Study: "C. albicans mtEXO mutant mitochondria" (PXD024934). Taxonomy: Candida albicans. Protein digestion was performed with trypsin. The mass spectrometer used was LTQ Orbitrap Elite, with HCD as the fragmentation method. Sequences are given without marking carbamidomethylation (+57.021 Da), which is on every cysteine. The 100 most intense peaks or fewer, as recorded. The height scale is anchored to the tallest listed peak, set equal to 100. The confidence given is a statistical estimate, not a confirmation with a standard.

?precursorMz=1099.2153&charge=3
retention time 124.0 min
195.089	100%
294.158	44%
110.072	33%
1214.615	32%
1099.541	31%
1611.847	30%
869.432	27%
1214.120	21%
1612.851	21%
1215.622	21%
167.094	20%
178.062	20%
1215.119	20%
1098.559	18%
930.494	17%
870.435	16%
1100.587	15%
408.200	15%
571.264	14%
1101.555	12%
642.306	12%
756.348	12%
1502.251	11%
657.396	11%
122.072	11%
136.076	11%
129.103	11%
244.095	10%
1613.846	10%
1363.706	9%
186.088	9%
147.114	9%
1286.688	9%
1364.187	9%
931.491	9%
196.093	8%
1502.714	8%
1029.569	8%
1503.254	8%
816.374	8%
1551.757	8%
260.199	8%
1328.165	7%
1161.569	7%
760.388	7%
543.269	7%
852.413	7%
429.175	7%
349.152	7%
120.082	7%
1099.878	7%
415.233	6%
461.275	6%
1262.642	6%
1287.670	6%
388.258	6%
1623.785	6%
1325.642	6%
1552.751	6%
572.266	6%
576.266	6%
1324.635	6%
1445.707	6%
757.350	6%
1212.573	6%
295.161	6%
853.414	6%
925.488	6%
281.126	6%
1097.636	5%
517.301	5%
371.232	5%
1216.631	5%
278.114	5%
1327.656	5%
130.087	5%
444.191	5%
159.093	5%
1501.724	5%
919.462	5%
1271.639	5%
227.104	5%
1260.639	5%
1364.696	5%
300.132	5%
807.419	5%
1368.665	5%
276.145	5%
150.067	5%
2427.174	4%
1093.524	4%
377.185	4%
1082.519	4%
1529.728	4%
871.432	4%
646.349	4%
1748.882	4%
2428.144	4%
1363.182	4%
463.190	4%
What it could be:
1) GHVNYANIPSVMYTHPEVAWVGLNEEQLK, probability 0.99
Precursor mass error: +3.3 ppm; Intensity explained: 68%; Protein's organism: Candida albicans; Residues whose order the peaks leave open: G1-H2, P9-Y13, P16-V18, A19-W20, G22-L23
Fragment matches:
* 147.114 = y1
* 260.199 = y2
* 388.258 = y3
* 517.301 = y4
* 646.349 = y5
* 760.388 = y6
* 930.494 = y8
* 1029.569 = y9
* 1286.688 = y11
* 1611.847 = y14
* 1748.882 = y15
* 925.488 = y16 2+
* 2427.174 = y21
* 1214.120 = y21 2+
* 1327.656 = y23 2+
* 1363.182 = y24 2+
* 1501.724 = y26 2+
* 195.089 = b2
* 294.158 = b3
* 408.200 = b4
* 571.264 = b5
* 642.306 = b6
* 756.348 = b7
* 869.432 = b8
* 1325.642 = b24 2+
* 129.103 = y1-H2O
* 130.087 = y1-NH3
* 371.232 = y3-NH3
* 276.145 = b3-H2O
* 852.413 = b8-NH3
* 1529.728 = b14-H2O
* 1445.707 = b26-H2O 2+
* 167.094 = a2
* 543.269 = a5
* 1093.524 = precursor-NH3 3+
* 186.088 = internal AN
* 227.104 = internal PE
* 244.095 = internal NE
* 278.114 = internal NY
* 349.152 = internal NYA
* 377.185 = internal VNY
* 110.072 = imm(H)
* 136.076 = imm(Y)
* 159.093 = imm(W)
* 196.093 = b2 iso1
* 295.161 = b3 iso1
* 572.266 = b5 iso1
* 757.350 = b7 iso1
* 853.414 = b8-NH3 iso1
* 870.435 = b8 iso1
* 871.432 = b8 iso2
* 931.491 = y8 iso1
* 1214.615 = y21 2+ iso1
* 1215.119 = y21 2+ iso2
* 1215.622 = y21 2+ iso3
* 1328.165 = y23 2+ iso1
* 1612.851 = y14 iso1
* 1613.846 = y14 iso2